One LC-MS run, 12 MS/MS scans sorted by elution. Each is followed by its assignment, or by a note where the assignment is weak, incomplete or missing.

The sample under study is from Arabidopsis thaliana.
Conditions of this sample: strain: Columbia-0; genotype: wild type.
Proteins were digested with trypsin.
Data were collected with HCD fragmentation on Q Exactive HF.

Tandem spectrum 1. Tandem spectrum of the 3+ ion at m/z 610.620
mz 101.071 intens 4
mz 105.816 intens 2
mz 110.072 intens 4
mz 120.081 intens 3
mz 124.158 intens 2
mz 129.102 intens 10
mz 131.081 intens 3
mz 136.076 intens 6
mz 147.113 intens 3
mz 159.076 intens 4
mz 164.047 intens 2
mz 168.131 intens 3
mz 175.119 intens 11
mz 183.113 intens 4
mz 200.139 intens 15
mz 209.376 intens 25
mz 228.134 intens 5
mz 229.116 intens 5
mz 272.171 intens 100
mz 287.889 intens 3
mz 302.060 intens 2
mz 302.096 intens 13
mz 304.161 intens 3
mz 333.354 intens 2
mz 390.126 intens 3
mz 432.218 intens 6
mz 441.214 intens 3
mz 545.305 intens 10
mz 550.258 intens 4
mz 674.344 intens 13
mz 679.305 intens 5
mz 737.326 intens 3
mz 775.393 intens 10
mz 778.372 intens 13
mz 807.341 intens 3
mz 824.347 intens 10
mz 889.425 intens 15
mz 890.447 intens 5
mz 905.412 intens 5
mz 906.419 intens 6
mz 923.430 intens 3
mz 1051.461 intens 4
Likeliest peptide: NLGDHAESVQVEYDPR picked at isotope +1 (99%)
Bond coverage: 9 of 15
Neutral mass: 1828.838 Da (M+1 peak)
Fragment annotation:
- 272.17: y_2
- 200.14: a_2
- 778.37: y_6
- 175.12: y_1
- 824.35: b_8
- 136.08: immonium Y
- 906.42: y_7
- 679.31: y_5
- 228.13: b_2
- 229.12: int. VE
- 905.41: b_9-H2O
- 101.07: immonium Q
- 1051.46: b_10
- 110.07: immonium H
- 550.26: y_4
- 737.33: b_7
- 923.43: b_9
- 807.34: b_8-NH3

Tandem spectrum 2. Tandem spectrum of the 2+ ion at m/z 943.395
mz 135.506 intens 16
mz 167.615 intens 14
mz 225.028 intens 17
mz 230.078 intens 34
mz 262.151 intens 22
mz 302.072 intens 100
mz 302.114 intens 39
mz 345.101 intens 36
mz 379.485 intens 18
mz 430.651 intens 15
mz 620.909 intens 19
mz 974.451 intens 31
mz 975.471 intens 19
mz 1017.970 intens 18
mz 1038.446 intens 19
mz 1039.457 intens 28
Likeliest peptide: NDDLDC(+57.02)ITM(+15.99)EGDQVSR picked at isotope +2 (85%) / anything else (15%)
Bond coverage: 4 of 15
Neutral mass: 1884.775 Da (M+2 peak)
Fragment annotation:
- 345.10: b_3
- 230.08: b_2
- 974.45: y_9-CH4SO
- 1039.46: y_9 13C
- 262.15: y_2
- 1038.45: y_9

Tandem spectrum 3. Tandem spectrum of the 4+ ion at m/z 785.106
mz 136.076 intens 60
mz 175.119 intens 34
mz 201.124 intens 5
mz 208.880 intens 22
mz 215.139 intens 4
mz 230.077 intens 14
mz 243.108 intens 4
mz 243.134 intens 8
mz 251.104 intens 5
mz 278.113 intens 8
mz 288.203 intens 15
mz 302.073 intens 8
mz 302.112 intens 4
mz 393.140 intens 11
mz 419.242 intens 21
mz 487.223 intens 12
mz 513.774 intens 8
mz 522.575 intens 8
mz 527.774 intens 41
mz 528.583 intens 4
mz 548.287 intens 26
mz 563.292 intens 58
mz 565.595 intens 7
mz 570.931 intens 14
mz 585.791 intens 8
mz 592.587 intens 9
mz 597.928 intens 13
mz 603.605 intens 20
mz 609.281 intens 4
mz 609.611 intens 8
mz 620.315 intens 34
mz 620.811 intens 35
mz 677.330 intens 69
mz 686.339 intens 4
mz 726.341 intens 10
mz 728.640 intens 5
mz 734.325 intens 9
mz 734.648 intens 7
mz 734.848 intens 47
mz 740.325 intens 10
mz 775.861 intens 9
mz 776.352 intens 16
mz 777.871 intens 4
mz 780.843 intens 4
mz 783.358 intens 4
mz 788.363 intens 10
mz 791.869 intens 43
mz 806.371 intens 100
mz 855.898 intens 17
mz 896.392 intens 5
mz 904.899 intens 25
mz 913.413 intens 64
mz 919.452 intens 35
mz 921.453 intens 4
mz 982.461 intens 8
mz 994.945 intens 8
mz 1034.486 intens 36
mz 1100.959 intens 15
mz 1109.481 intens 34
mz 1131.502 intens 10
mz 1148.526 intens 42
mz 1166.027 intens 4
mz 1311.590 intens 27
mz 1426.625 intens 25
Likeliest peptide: SRQDRPAGSVANNN(+0.98)NQDYNDIEEEMIR picked at isotope +1 (35%) / SRQDRPAGSVANN(+0.98)NNQDYNDIEEEMIR picked at isotope +1 (30%) / SRQDRPAGSVAN(+0.98)NNNQDYNDIEEEMIR picked at isotope +1 (20%)
Neutral mass: 3136.395 Da (M+1 peak)
Fragment annotation, assuming the first:
- 806.37: y_6
- 677.33: y_5
- 913.41: b_17^2+
- 136.08: immonium Y
- 563.29: b_11^2+
- 734.85: b_14^2+
- 791.87: b_15^2+
- 1148.53: y_9
- 527.77: b_10^2+
- 1034.49: y_8
- 919.45: y_7
- 1109.48: b_20^2+
- 620.32: b_12^2+
- 175.12: y_1
- 1311.59: y_10
- 548.29: y_4
- 904.90: b_17-NH3^2+
- 1426.63: y_11
- 419.24: y_3
- 855.90: b_16^2+
- 288.20: y_2
- 1100.96: b_20-NH3^2+
- 230.08: int. NN(+0.98)
- 570.93: b_16^3+
- 487.22: b_4
- 393.14: int. DYN
- 788.36: y_6-H2O
- 1131.50: y_9-NH3
- 726.34: b_14-NH3^2+
- 609.61: b_17^3+ 13C
- 243.13: int. IE
- 994.95: b_18^2+
- 278.11: int. YN
- 243.11: int. NQ
- 609.28: b_17^3+
- 783.36: b_15-NH3^2+
- 1166.03: b_21^2+
- 215.14: int. IE-CO

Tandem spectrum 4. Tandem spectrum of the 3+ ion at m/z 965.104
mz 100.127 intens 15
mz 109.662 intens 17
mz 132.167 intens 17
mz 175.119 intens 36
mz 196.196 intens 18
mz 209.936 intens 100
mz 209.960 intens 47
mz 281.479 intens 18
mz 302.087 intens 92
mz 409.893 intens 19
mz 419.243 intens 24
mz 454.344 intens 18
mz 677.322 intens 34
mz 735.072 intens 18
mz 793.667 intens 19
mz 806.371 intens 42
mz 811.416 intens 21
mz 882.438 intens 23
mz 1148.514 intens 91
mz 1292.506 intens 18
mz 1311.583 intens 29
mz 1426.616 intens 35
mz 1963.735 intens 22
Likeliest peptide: QDRPAGSVANNNNQDYNDIEEEMIR picked at isotope +1 (80%) / anything else (20%)
Neutral mass: 2892.290 Da (M+1 peak)
Fragment annotation:
- 1148.51: y_9
- 806.37: y_6
- 175.12: y_1
- 1426.62: y_11
- 677.32: y_5
- 1311.58: y_10
- 419.24: y_3
- 882.44: b_9
- 811.42: b_8

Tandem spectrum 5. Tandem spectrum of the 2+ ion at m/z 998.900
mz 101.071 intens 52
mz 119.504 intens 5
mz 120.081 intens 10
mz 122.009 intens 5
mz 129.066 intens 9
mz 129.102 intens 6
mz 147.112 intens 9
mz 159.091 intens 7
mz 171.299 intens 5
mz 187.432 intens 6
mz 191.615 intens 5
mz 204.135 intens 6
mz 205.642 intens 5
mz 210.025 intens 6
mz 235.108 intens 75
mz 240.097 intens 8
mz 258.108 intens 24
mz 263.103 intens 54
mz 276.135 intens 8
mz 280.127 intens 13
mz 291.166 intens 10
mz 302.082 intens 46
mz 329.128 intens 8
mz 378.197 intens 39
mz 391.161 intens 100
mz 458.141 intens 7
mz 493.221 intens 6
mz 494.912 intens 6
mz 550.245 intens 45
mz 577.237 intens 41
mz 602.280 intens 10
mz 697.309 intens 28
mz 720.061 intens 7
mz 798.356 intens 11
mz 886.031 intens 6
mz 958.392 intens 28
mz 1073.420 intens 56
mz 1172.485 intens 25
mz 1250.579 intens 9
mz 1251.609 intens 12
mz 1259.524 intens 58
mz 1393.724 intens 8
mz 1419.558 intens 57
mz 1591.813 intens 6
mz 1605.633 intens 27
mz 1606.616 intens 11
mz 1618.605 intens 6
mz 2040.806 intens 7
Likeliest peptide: DFQWC(+57.02)SVDC(+57.02)TFGDSSGK picked at isotope +1 (99%)
Bond coverage: 15 of 16
Neutral mass: 1995.785 Da (M+1 peak)
Fragment annotation:
- 391.16: b_3
- 235.11: a_2
- 1259.52: y_12
- 1419.56: y_13
- 1073.42: y_10
- 263.10: b_2
- 101.07: immonium Q
- 550.25: y_6
- 577.24: b_4
- 378.20: y_4
- 697.31: y_7
- 958.39: y_9
- 1605.63: y_14
- 1172.49: y_11
- 798.36: y_8
- 120.08: immonium F
- 291.17: y_3
- 147.11: y_1
- 276.14: int. FQ
- 159.09: immonium W
- 204.14: y_2
- 129.10: y_1-H2O
- 1618.61: b_13
- 493.22: y_5

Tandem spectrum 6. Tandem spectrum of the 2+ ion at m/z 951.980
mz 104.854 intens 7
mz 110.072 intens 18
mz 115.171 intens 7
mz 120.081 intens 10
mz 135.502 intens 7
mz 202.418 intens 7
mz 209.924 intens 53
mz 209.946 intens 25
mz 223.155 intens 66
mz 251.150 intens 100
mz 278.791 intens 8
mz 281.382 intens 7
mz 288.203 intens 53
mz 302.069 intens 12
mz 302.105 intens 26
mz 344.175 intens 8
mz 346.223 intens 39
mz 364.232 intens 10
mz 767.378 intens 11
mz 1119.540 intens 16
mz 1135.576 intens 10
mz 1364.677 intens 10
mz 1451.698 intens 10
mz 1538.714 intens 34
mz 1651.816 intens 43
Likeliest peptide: HLLSSGGDGQVYVWDLR picked at isotope +1 (90%)
Bond coverage: 6 of 16
Neutral mass: 1901.945 Da (M+1 peak)
Fragment annotation:
- 251.15: b_2
- 223.16: a_2
- 288.20: y_2
- 1651.82: y_15
- 346.22: b_3-H2O
- 1538.71: y_14
- 110.07: immonium H
- 767.38: b_8
- 1451.70: y_13
- 364.23: b_3
- 1135.58: y_9
- 1364.68: y_12

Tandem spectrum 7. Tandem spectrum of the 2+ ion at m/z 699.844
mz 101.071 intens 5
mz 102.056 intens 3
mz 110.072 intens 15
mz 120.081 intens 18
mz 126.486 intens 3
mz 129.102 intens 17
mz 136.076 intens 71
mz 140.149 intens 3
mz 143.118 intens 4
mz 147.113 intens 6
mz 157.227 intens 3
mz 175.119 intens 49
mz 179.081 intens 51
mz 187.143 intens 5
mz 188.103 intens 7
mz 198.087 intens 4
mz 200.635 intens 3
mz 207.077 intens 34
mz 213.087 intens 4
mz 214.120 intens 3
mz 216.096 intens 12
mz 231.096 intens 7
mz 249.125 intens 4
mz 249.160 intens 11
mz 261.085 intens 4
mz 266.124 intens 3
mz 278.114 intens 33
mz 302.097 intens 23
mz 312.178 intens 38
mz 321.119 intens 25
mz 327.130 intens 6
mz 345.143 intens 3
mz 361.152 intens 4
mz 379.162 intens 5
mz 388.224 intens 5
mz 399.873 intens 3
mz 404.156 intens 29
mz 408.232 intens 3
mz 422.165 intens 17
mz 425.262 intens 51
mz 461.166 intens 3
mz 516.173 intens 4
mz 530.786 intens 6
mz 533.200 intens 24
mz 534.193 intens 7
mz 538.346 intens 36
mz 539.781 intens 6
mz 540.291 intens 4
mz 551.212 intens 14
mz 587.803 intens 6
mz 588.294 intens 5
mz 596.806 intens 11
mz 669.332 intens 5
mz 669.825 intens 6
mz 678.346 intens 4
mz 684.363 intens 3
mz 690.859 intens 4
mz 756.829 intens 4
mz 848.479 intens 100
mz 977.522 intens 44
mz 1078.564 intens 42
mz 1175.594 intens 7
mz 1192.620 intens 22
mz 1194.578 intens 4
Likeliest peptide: (+43.01)-YNTEFYILHR (90%)
Bond coverage: 8 of 9
Neutral mass: 1397.673 Da
Fragment annotation:
- 848.48: y_6
- 136.08: immonium Y
- 179.08: a_1
- 425.26: y_3
- 175.12: y_1
- 977.52: y_7
- 1078.56: y_8
- 312.18: y_2
- 538.35: y_4
- 207.08: b_1
- 404.16: b_3-H2O
- 321.12: b_2
- 533.20: b_4-H2O
- 1192.62: y_9
- 120.08: immonium F
- 422.17: b_3
- 110.07: immonium H
- 551.21: b_4
- 216.10: int. NT
- 596.81: y_9^2+
- 188.10: int. NT-CO
- 231.10: int. TE
- 1175.59: y_9-NH3
- 327.13: int. NTE-H2O
- 530.79: y_8-H2O^2+
- 587.80: y_9-H2O^2+
- 588.29: y_9-NH3^2+
- 213.09: int. TE-H2O
- 198.09: int. NT-H2O
- 102.06: immonium E
- 345.14: int. NTE
- 408.23: y_3-NH3

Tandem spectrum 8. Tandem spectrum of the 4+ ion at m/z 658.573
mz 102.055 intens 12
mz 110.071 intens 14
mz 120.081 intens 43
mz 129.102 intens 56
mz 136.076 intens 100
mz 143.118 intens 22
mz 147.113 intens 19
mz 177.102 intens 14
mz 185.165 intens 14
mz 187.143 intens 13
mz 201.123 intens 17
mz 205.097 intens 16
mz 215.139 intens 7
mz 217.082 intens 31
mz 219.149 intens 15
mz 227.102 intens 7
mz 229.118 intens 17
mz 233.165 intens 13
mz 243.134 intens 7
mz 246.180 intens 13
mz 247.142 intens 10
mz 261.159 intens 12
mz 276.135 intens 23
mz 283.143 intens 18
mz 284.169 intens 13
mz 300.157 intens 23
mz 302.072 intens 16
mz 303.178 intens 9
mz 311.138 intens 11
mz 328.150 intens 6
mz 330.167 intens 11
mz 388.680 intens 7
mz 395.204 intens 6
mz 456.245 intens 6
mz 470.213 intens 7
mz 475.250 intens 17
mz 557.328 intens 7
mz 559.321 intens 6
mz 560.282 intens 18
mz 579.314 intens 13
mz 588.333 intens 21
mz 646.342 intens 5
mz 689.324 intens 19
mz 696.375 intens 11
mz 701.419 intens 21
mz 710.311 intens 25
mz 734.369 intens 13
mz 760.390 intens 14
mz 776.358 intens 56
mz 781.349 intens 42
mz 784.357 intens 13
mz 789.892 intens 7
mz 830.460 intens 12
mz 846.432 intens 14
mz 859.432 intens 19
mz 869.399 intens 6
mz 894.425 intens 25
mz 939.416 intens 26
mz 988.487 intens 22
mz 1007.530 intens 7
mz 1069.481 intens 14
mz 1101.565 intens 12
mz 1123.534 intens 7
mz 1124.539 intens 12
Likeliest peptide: KAEEYLM(+15.99)ELKPETLYSEFEHK picked at isotope +1 (90%)
Bond coverage: 9 of 20
Neutral mass: 2630.263 Da (M+1 peak)
Fragment annotation:
- 136.08: immonium Y
- 129.10: y_1-H2O
- 776.36: y_6
- 120.08: immonium F
- 939.42: y_7
- 689.32: y_5
- 147.11: y_1
- 560.28: y_4
- 110.07: immonium H
- 846.43: b_14^2+
- 734.37: b_6
- 284.17: y_2
- 102.06: immonium E
- 1124.54: b_9 13C
- 388.68: y_6^2+
- 1123.53: b_9
- 789.89: b_13^2+
- 470.21: y_7^2+
- 328.15: int. PET
- 456.25: int. KPET
- 395.20: y_3-H2O

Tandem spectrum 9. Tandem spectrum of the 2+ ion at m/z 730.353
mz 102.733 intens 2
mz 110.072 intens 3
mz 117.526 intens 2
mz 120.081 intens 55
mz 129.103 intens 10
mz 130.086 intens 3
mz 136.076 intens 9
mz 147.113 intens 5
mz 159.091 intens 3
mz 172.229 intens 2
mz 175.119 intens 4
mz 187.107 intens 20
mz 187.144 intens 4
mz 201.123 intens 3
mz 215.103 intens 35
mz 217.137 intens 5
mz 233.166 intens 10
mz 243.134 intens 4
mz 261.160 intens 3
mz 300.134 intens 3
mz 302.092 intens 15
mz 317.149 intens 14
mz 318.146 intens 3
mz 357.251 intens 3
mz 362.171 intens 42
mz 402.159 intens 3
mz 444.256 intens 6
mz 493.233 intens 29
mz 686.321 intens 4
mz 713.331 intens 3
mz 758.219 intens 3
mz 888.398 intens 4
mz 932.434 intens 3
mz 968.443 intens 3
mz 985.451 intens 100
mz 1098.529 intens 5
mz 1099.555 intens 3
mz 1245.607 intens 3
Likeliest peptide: DVFLPW(+15.99)YNAYR (75%) / anything else (25%)
Neutral mass: 1458.691 Da
Fragment annotation:
- 985.45: y_7
- 120.08: immonium F
- 362.17: b_3
- 215.10: b_2
- 493.23: y_7^2+
- 187.11: a_2
- 233.17: int. FL-CO
- 136.08: immonium Y
- 1098.53: y_8
- 888.40: y_6
- 686.32: y_5
- 175.12: y_1
- 1245.61: y_9
- 159.09: immonium W
- 300.13: int. PW(+15.99)
- 261.16: int. FL

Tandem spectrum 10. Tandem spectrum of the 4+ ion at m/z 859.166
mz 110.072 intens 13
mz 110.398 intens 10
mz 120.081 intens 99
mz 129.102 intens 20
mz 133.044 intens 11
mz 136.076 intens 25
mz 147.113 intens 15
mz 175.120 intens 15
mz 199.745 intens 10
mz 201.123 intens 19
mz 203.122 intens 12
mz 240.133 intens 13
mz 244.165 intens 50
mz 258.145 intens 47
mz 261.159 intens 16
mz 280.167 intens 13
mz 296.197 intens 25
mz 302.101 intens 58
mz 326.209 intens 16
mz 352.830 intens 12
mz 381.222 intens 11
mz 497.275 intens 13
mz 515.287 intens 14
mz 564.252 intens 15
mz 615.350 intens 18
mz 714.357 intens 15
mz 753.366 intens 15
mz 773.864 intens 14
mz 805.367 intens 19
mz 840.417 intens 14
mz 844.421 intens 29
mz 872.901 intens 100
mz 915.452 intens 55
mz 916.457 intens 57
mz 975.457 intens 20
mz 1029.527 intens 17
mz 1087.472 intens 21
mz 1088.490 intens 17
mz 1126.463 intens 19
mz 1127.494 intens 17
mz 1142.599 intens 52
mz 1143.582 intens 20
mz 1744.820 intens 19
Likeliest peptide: SGLSGLSSHPFIDEFIPTVNQDDGIC(+57.02)YTHPK picked at isotope +2 (90%)
Bond coverage: 10 of 30
Neutral mass: 3432.635 Da (M+2 peak)
Fragment annotation:
- 872.90: y_15^2+
- 120.08: immonium F
- 244.17: y_2
- 258.15: b_3
- 844.42: b_16^2+
- 136.08: immonium Y
- 129.10: y_1-H2O
- 975.46: y_8
- 1744.82: y_15
- 805.37: y_6
- 201.12: int. LS
- 261.16: int. FI
- 714.36: b_14^2+
- 147.11: y_1
- 515.29: b_6
- 773.86: y_13^2+
- 497.28: b_6-H2O
- 110.07: immonium H
- 240.13: b_3-H2O
- 381.22: y_3
- 133.04: immonium C(cam)

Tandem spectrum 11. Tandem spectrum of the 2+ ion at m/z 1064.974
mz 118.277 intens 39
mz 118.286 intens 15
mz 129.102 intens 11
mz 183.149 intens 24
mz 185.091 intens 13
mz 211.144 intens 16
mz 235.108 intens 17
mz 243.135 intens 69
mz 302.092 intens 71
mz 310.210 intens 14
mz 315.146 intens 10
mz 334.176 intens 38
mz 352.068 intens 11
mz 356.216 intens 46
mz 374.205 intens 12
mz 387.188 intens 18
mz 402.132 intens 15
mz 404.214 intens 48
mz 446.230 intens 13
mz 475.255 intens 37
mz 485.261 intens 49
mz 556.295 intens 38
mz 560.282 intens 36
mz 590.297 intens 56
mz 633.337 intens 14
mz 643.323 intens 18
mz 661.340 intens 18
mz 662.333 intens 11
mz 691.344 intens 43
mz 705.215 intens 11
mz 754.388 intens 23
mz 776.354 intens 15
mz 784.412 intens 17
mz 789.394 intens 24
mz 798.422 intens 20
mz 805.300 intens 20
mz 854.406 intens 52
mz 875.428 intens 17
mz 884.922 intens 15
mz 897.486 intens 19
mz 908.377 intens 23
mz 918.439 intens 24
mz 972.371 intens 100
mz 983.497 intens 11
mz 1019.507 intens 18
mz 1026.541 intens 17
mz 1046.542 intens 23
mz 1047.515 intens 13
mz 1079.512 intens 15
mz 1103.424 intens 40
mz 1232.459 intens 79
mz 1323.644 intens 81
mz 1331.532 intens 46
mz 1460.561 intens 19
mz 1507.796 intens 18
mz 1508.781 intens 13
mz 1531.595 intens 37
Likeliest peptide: DEDPSFNPFGFVTDNPSSR picked at isotope +1 (90%)
Bond coverage: 7 of 18
Neutral mass: 2127.933 Da (M+1 peak)
Fragment annotation:
- 1323.64: y_12
- 560.28: y_5
- 805.30: b_7
- 875.43: y_8
- 776.35: y_7
- 1079.51: y_10
- 884.92: y_16^2+
- 446.23: y_4
- 662.33: y_12^2+

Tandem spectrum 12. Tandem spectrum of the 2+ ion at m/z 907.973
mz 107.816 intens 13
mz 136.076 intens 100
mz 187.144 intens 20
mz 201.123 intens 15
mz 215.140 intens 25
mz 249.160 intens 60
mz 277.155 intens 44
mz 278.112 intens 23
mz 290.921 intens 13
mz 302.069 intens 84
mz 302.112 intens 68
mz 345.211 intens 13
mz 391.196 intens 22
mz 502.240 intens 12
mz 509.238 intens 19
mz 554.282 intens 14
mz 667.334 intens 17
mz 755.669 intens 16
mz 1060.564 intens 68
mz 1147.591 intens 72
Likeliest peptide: YLYNLSPLQDFELAK picked at isotope +1 (60%) / anything else (40%)
Neutral mass: 1813.931 Da (M+1 peak)
Fragment annotation:
- 136.08: immonium Y
- 1147.59: y_10
- 1060.56: y_9
- 249.16: a_2
- 277.16: b_2
- 278.11: int. YN
- 391.20: int. LYN
- 667.33: b_5
- 201.12: y_2-NH3